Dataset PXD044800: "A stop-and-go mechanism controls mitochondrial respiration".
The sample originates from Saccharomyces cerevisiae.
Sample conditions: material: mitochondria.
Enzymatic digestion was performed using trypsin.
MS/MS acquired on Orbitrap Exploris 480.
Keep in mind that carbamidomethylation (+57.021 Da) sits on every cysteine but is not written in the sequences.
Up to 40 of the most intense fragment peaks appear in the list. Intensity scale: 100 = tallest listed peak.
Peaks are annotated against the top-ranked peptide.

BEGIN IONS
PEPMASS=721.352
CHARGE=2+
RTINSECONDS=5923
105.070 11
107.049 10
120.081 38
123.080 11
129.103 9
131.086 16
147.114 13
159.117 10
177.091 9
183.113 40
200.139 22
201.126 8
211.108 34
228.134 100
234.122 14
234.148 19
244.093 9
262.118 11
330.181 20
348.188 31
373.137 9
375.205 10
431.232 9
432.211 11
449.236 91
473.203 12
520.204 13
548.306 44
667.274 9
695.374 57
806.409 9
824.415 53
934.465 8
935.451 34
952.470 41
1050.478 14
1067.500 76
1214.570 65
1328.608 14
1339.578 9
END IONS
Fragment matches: [(120.081, "immonium F"), (129.103, "y_1-H2O+"), (147.114, "y_1+"), (183.113, "int(VT-H2O)"), (200.139, "a_2+"), (201.126, "int(VT)"), (211.108, "b_2-NH3+"), (228.134, "b_2+"), (234.122, "int(NF-CO)"), (234.148, "y_2+"), (244.093, "int(DQ)"), (262.118, "int(NF)"), (330.181, "y_3-H2O+"), (348.188, "y_3+"), (373.137, "int(DQE)"), (375.205, "b_3+"), (431.232, "y_4-H2O+"), (432.211, "y_4-NH3+"), (449.236, "y_4+"), (473.203, "b_4-NH3+"), (520.204, "int(FDQE)"), (548.306, "y_5+"), (695.374, "y_6+"), (806.409, "y_7-H2O+"), (824.415, "y_7+"), (934.465, "y_8-H2O+"), (935.451, "y_8-NH3+"), (952.470, "y_8+"), (1050.478, "y_9-NH3+"), (1067.500, "y_9+"), (1214.570, "y_10+"), (1328.608, "y_11+")]
Possible identities:
  LNFDQEFVTNSK | 99%
Mods: none | Molecular formula: C64H96N16O22 | Explained intensity: 92% | Cleavages seen: 11 of 11 | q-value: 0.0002 | Observed mass: 1440.689 Da | Stretches of unproven order: none